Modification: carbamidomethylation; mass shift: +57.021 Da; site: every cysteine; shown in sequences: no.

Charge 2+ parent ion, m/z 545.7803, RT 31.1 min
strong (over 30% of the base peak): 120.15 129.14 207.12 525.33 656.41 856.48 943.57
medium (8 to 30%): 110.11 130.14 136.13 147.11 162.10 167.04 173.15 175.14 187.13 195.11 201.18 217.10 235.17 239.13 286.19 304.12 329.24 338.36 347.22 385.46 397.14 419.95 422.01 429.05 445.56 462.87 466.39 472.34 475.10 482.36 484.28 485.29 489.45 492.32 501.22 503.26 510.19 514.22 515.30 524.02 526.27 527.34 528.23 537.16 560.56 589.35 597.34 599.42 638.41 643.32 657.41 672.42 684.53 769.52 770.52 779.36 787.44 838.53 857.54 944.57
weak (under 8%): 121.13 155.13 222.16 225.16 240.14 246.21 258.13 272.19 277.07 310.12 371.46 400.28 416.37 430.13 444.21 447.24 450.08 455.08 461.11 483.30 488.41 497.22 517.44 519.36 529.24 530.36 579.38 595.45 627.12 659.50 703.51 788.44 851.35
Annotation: imm. H 110.11; y_1-18 129.14; y_1 147.11; a_2 207.12; b_2-18 217.10; b_2 235.17; b_3-18 304.12; y_3 347.22; y_7^2 385.46; y_9^2 472.34; y_4 484.28; y_4+i 485.29; b_5 492.32; a_6 579.38; b_6-18 589.35; y_5 599.42; y_6-18 638.41; y_6 656.41; y_6+i 657.41; y_7 769.52; y_7+i 770.52; y_8-18 838.53; y_8 856.48; y_8+i 857.54; y_9 943.57
Putative peptide: FSSLGDHSLK
Conf.: 0.99
Alternatives: none found
Intensity explained: 36%; Bond coverage: 8 of 9; From protein: Microtubule-associated protein (Map4, A0A0G2JFH2); Species: Mus musculus

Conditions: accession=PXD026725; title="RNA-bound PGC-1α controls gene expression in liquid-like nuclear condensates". Organism of origin: Mus musculus. The digesting enzyme was trypsin. Fragment m/z values are accurate only to about 0.5.